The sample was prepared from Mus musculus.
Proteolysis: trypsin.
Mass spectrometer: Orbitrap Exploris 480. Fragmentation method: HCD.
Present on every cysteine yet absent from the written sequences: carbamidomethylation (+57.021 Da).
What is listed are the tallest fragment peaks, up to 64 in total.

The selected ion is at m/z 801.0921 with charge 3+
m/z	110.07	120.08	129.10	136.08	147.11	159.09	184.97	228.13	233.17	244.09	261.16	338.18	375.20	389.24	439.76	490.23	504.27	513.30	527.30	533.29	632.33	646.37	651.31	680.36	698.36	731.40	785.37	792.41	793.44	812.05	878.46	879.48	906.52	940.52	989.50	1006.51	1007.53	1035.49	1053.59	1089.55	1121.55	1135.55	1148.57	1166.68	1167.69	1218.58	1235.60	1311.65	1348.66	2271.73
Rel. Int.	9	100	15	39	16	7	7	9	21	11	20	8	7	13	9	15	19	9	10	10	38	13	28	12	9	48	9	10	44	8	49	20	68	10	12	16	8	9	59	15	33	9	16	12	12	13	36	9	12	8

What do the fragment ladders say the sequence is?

Precursor m/z = 801.0921, charge = 3+, neutral mass = 2400.254 Da.

y ions in order from the C-terminus, measured from water plus a proton (19.018):
y1 147.11: +128.09 = K
y3 389.24: +242.13 = a gap that may be E + L/I, or K + N (this step gives no order)
y4 504.27: +115.03 = D
y5 632.33: +128.06 = Q
y6 731.40: +99.07 = V
y7 878.46: +147.06 = F
y8 1006.51: +128.05 = Q
y9 1121.55: +115.04 = D
y10 1235.60: +114.05 = N
MH+ minus the last y ion: 1165.66 = a gap (residues unknown)

b ladder as read from the N-terminus, with a proton (1.007) as the base:
b2 261.16: +260.15 = a gap that may be F + L/I (this step gives no order)
b? 680.36: +419.20 = a gap (residues unknown)
b? 793.44: +113.08 = L/I
b? 906.52: +113.08 = L/I
b? 1053.59: +147.07 = F
b? 1166.68: +113.09 = L/I

Putting the steps together: <260.15><419.20>LLFLNDQFVQD<242.13>K. This is not a full sequence. L = Leu or Ile.

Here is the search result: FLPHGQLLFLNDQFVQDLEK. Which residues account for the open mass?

FL accounts for the 260.15 gap (calc. 260.152).
PHGQ accounts for the 419.20 gap (calc. 419.192).
LE accounts for the 242.13 gap (calc. 242.127).
Whole peptide: calculated 2400.248 Da, measured 2400.254.

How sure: very high
Peak labels: 110.07: imm(H), 120.08: imm(F), 129.10: y1-H2O+, 147.11: y1+, 228.13: internal LN, 233.17: a2+, 244.09: internal DQ, 261.16: b2+, 375.20: internal FLN, 389.24: y3+, 490.23: internal FLND, 504.27: y4+, 527.30: b9++, 533.29: internal PHGQL, 632.33: y5+, 646.37: internal PHGQLL, 680.36: b6+, 731.40: y6+, 793.44: b7+, 878.46: y7+, 906.52: b8+, 989.50: y8-NH3+, 1006.51: y8+, 1053.59: b9+, 1121.55: y9+, 1166.68: b10+, 1218.58: y10-NH3+, 1235.60: y10+, 1348.66: y11+